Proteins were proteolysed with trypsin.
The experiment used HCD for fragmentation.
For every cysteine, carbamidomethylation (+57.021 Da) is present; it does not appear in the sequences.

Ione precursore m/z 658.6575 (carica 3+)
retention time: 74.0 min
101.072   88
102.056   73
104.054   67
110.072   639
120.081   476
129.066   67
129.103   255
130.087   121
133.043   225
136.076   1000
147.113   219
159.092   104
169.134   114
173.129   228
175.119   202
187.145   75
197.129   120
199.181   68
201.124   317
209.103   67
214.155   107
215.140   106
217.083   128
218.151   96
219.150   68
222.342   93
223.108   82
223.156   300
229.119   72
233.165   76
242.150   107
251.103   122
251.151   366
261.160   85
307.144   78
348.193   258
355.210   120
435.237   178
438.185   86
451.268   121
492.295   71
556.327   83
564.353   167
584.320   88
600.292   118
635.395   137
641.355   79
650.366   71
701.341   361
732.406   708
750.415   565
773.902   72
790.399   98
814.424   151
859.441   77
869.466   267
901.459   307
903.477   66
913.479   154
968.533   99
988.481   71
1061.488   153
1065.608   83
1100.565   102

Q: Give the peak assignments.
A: 104.054 immonium M | 110.072 immonium H | 129.103 y1-H2O | 130.087 y1-NH3 | 133.043 immonium C(cam) | 136.076 immonium Y | 147.113 y1 | 187.145 internal-IT-CO | 197.129 internal-IT-H2O | 201.124 y2-NH3 | 209.103 internal-HA | 215.140 internal-IT | 218.151 y2 | 223.156 a2 | 251.151 b2 | 355.210 y3 | 451.268 b4 | 564.353 b5 | 600.292 y5 | 701.341 y6 | 732.406 b7-H2O | 750.415 b7 | 814.424 y7 | 901.459 y8 | 913.479 b8 | 1061.488 y9

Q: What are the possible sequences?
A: HLSLLADYCSITNMHAK - 0.99
Apparently also in the isolation window: SLFVHPFLAER/2 at m/z 658.36, with 175.119 y1 | 348.193 b3 | 584.320 b5 | 869.466 y7 | 968.533 y8